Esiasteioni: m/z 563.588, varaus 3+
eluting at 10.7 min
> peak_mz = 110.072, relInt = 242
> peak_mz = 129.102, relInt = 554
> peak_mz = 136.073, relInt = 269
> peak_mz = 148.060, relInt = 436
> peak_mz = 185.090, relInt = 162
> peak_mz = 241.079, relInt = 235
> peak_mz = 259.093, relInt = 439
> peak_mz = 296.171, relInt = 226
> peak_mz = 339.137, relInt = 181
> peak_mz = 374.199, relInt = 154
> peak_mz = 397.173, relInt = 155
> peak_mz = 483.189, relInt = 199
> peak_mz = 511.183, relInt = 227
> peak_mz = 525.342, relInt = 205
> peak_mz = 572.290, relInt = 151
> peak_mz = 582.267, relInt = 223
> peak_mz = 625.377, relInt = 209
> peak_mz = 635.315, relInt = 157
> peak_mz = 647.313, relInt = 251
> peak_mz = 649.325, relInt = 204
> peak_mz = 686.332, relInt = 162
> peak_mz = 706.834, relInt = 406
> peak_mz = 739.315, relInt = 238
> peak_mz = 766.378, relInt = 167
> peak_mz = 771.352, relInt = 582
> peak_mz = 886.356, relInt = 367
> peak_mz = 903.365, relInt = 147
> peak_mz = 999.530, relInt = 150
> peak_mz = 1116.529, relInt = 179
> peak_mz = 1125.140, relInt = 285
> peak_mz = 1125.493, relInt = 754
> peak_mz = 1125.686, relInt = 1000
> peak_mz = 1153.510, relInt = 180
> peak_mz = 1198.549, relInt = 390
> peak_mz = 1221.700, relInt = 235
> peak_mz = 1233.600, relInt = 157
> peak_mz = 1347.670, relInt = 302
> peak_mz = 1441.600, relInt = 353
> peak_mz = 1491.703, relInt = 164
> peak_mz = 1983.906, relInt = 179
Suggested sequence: GDNSHVEM[Oxidation]KLAVDEE [near certain, 99%]
Modified residues: oxidation on M8; Share of listed intensity explained: 31%; Source protein: Transferrin receptor protein 1 (TFRC, P02786); Species: Homo sapiens
Assigned peaks:
> peak_mz = 110.072, relInt = 242, ion = H immonium
> peak_mz = 129.102, relInt = 554, ion = unassigned
> peak_mz = 136.073, relInt = 269, ion = unassigned
> peak_mz = 148.060, relInt = 436, ion = y_1
> peak_mz = 185.090, relInt = 162, ion = unassigned
> peak_mz = 241.079, relInt = 235, ion = unassigned
> peak_mz = 259.093, relInt = 439, ion = y_2-H2O
> peak_mz = 296.171, relInt = 226, ion = unassigned
> peak_mz = 339.137, relInt = 181, ion = unassigned
> peak_mz = 374.199, relInt = 154, ion = unassigned
> peak_mz = 397.173, relInt = 155, ion = unassigned
> peak_mz = 483.189, relInt = 199, ion = unassigned
> peak_mz = 511.183, relInt = 227, ion = b_5
> peak_mz = 525.342, relInt = 205, ion = unassigned
> peak_mz = 572.290, relInt = 151, ion = unassigned
> peak_mz = 582.267, relInt = 223, ion = unassigned
> peak_mz = 625.377, relInt = 209, ion = unassigned
> peak_mz = 635.315, relInt = 157, ion = unassigned
> peak_mz = 647.313, relInt = 251, ion = unassigned
> peak_mz = 649.325, relInt = 204, ion = b_12^2
> peak_mz = 686.332, relInt = 162, ion = unassigned
> peak_mz = 706.834, relInt = 406, ion = b_13^2
> peak_mz = 739.315, relInt = 238, ion = b_7
> peak_mz = 766.378, relInt = 167, ion = unassigned
> peak_mz = 771.352, relInt = 582, ion = b_14^2
> peak_mz = 886.356, relInt = 367, ion = b_8
> peak_mz = 903.365, relInt = 147, ion = unassigned
> peak_mz = 999.530, relInt = 150, ion = unassigned
> peak_mz = 1116.529, relInt = 179, ion = unassigned
> peak_mz = 1125.140, relInt = 285, ion = unassigned
> peak_mz = 1125.493, relInt = 754, ion = unassigned
> peak_mz = 1125.686, relInt = 1000, ion = unassigned
> peak_mz = 1153.510, relInt = 180, ion = unassigned
> peak_mz = 1198.549, relInt = 390, ion = b_11
> peak_mz = 1221.700, relInt = 235, ion = unassigned
> peak_mz = 1233.600, relInt = 157, ion = unassigned
> peak_mz = 1347.670, relInt = 302, ion = unassigned
> peak_mz = 1441.600, relInt = 353, ion = unassigned
> peak_mz = 1491.703, relInt = 164, ion = unassigned
> peak_mz = 1983.906, relInt = 179, ion = unassigned

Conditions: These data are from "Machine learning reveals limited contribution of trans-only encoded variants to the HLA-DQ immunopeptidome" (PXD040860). Sample origin: Homo sapiens. Experimental condition: run type: fraction series; strain: IHW09013; material: HLA-homozygous B lymphoblastoid cells; medium: RPMI with 15% fetal bovine serum and sodium pyruvate; extract: HLA-DQ-bound peptides (SPVL3 antibody affinity eluate); fraction: RP-HPLC fraction 19. Digestion protocol: none (no protease). Instrument of acquisition: TripleTOF 5600.